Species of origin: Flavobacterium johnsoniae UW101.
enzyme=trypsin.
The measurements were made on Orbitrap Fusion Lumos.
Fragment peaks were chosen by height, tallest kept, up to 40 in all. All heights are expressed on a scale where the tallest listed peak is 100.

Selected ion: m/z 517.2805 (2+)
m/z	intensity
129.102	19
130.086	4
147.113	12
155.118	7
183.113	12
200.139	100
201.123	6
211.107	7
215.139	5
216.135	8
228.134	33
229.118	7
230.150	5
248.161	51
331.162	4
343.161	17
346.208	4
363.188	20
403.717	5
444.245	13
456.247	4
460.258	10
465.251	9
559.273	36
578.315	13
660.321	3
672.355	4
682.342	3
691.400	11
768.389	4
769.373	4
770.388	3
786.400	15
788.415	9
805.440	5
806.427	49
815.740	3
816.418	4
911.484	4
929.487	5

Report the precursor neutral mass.
M = (m/z − 1.00728) × 2 = 1032.546 Da.

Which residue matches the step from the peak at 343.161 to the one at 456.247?
Observed difference: 113.086. Matching residue: leucine or isoleucine (L/I). Residue mass: 113.084.

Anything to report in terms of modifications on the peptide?
Yes, as follows: deamidation on N7.

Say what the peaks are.
y1 147.113 | y2 248.161 | y3 363.188 | y5 578.315 | y6 691.400 | y7 806.427 | y7^2 403.717 | y8^2 460.258 | b2 228.134 | b3 343.161 | b4 456.247 | b7 786.400 | y1-H2O 129.102 | y1-NH3 130.086 | y2-H2O 230.150 | y7-H2O 788.415 | b2-NH3 211.107 | b7-H2O 768.389 | b7-NH3 769.373 | a2 200.139 | LS-H2O internal 183.113 | LS internal 201.123 | SK internal 216.135 | LD internal 229.118 | SKN(deam) internal 331.162 | DLSK internal 444.245

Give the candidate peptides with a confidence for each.
NLDLSKN(deam)TK
Estimated confidence: firm
Other candidates: none close